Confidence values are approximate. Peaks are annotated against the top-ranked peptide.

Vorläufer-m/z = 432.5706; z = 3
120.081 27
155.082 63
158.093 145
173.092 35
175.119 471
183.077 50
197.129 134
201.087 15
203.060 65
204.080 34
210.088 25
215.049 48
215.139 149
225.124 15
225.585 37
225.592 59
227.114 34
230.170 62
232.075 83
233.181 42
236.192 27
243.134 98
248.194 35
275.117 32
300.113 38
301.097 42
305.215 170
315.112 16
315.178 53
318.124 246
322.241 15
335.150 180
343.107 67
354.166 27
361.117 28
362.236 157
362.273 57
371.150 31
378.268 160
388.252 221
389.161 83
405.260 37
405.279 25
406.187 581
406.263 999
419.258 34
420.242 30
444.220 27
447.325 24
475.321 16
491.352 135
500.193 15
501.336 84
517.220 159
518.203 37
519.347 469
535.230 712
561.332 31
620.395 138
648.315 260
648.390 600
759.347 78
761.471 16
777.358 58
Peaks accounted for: 175.12 [y1 +R]; 335.15 [y2 +C(cam)]; 406.19 [y3 +A]; 535.23 [y4 +E]; 648.32 [y5 +I]; 777.36 [y6 +E]; 406.26 [b1 +(tmtpro)-T]; 519.35 [b2 +L]; 648.39 [b3 +E]; 761.47 [b4 +I]; 158.09 [y1-NH3]; 318.12 [y2-NH3]; 389.16 [y3-NH3]; 517.22 [y4-H2O]; 518.20 [y4-NH3]; 759.35 [y6-H2O]; 501.34 [b2-H2O]; 378.27 [a1]; 491.35 [a2]; 620.40 [a3]; 173.09 [int. EA-CO]; 183.08 [int. EA-H2O]; 201.09 [int. EA]; 204.08 [int. AC(cam)-CO]; 215.14 [int. LE-CO]; 225.12 [int. LE-H2O]; 232.08 [int. AC(cam)]; 243.13 [int. LE]; 343.11 [int. EAC(cam)-H2O]; 361.12 [int. EAC(cam)]; 305.22 [intact tag]
Candidate: (tmtpro)-TLEIEAC(cam)R
Estimated confidence: secure, 99%
Monoisotopic mass: 1294.6876 Da | Error: +1.8 ppm | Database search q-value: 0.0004 | Protein: Neurofilament light polypeptide (Nefl, P19527) | Taxon: Rattus norvegicus | Order not fixed by the main ion series: none

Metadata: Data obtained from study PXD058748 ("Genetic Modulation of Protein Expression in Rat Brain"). The material is from Rattus norvegicus. The sample: material: whole brain. Enzyme used for proteolysis: trypsin. Fragment spectra were generated by HCD and measured on Orbitrap Fusion.